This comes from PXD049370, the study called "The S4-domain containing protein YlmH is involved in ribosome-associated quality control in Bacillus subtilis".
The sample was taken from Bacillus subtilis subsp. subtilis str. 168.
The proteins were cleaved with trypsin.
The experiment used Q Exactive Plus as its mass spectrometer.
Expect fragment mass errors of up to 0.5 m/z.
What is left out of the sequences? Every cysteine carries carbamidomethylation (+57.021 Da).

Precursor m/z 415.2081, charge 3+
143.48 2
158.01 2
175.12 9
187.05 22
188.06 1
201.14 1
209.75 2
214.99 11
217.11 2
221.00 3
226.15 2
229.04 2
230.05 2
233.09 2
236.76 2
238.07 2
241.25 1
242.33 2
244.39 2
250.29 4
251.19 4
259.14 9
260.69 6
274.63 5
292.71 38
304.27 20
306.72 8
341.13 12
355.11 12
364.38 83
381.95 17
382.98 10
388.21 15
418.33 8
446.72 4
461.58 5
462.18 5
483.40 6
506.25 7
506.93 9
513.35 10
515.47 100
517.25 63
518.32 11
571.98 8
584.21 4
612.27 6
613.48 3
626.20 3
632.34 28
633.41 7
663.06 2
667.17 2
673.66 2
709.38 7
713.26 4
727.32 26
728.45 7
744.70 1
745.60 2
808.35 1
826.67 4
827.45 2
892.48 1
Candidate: TIHM(ox)IDVNER
Confidence: 99%
Modified residues: oxidation on M4; Calculated monoisotopic mass: 1242.6027 Da; Mass error: -0.2 ppm; Matched intensity: 69%; Cleavages seen: 8 of 9; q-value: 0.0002; Protein match: Uncharacterized protein YbxB (ybxB, P37872); Position in protein: 84-93; Organism: Bacillus subtilis; Measured neutral mass: 1242.602 Da; Order not shown by the fragments: M4-I5
Assignments: {"y1": 175.12, "a2": 187.05, "y3²⁺": 209.75, "b2": 214.99, "y4²⁺": 259.14, "y2": 304.27, "b5²⁺": 306.72, "b6-H2O²⁺": 355.11, "b6²⁺": 364.38, "y3": 418.33, "y7²⁺": 446.72, "y8-H2O²⁺": 506.25, "y8²⁺": 515.47, "y4": 517.25, "y4 iso1": 518.32, "y9²⁺": 571.98, "b5": 612.27, "y5": 632.34, "y5 iso1": 633.41, "b6-H2O": 709.38, "b6": 727.32, "b6 iso1": 728.45}